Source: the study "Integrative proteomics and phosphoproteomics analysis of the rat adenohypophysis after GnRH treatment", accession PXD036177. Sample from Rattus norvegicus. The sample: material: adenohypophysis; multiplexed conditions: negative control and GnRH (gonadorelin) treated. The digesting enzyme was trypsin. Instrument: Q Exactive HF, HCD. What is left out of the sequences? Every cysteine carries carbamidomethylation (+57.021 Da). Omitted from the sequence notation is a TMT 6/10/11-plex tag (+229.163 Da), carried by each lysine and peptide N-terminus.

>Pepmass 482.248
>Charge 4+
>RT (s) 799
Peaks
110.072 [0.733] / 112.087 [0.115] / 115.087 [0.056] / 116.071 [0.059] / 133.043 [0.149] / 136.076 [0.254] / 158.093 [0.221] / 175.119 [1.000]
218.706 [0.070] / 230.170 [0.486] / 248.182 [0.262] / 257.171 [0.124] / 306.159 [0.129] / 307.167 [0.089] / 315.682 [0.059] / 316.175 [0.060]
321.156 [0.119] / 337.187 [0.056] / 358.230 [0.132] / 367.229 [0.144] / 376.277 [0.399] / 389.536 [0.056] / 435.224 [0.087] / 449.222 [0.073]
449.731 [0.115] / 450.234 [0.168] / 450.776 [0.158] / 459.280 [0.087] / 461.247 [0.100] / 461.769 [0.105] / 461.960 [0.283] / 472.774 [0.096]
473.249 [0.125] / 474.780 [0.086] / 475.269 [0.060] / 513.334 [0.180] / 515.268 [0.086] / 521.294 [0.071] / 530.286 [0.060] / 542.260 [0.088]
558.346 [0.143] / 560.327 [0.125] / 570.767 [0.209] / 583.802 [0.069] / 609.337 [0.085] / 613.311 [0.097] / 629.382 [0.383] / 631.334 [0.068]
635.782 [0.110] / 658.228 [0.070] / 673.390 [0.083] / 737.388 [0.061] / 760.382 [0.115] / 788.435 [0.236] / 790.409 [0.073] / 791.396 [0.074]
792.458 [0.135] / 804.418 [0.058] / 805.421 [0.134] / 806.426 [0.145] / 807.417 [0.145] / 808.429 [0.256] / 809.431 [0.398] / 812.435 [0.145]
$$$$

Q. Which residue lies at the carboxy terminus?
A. It is lysine (K).

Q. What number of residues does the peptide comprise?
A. Residue count: 12.

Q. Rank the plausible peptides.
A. HYTEHADGLCHK
Assignment confidence: confident

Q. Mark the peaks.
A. imm(H) 110.072 | imm(C(cam)) 133.043 | imm(Y) 136.076 | tag ion 230.170 | y2++ 257.171 | b3-H2O++ 307.167 | b3++ 316.175 | y3++ 337.187 | b1 367.229 | y1 376.277 | y8+++ 389.536 | b5++ 449.222 | y2 513.334 | y7++ 515.268 | b2 530.286 | b7++ 542.260 | b8++ 570.767 | y8++ 583.802 | b3 631.334 | b4 760.382

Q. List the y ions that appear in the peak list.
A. y1, y2, y3, y7 and y8.

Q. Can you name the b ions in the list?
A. b1, b2, b3, b4, b5, b7 and b8.

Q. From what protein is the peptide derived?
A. Tyrosine-protein kinase Yes (Yes1, F1LM93), residues 237 to 248.